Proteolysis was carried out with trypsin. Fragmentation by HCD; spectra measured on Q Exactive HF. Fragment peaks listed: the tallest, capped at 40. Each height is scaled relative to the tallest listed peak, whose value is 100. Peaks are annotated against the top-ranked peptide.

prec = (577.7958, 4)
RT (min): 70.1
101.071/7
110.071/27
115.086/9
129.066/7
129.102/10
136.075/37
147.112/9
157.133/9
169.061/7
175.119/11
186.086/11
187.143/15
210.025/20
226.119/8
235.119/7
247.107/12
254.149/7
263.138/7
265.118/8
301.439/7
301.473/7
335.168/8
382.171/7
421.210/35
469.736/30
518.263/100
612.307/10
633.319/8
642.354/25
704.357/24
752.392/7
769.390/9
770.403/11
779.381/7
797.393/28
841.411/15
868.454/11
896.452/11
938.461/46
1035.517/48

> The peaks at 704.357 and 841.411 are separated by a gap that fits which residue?
The spacing of 137.054 matches histidine (H), whose residue mass is 137.059.

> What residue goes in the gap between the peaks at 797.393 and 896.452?
Observed difference: 99.059. Matching residue: valine (V). Residue mass: 99.068.

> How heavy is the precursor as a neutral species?
The neutral mass is 2307.154 Da, from (m/z − 1.00728) × 4.

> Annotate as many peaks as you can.
mz,ion
175.119,y1 +R
633.319,y5
704.357,y6 +A
841.411,y7 +H
421.210,y7^2+
938.461,y8 +P
469.736,y8^2+
1035.517,y9 +P
518.263,y9^2+
186.086,b2 +GQ
335.168,b6^2+
797.393,b7 +Q
896.452,b8 +V
169.061,b2-NH3
779.381,b7-H2O
769.390,a7
226.119,internal PQ
235.119,internal PH
247.107,internal YT-H2O
263.138,internal VY
265.118,internal YT
101.071,immonium Q
110.071,immonium H
136.075,immonium Y

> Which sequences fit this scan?
- GQTREPQVYTLPPHAEELSR - high, 99%

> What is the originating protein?
Ig-like domain-containing protein (A0A8D1YDR1), residues 432 to 451 (not unique: other genes encoding it, 4).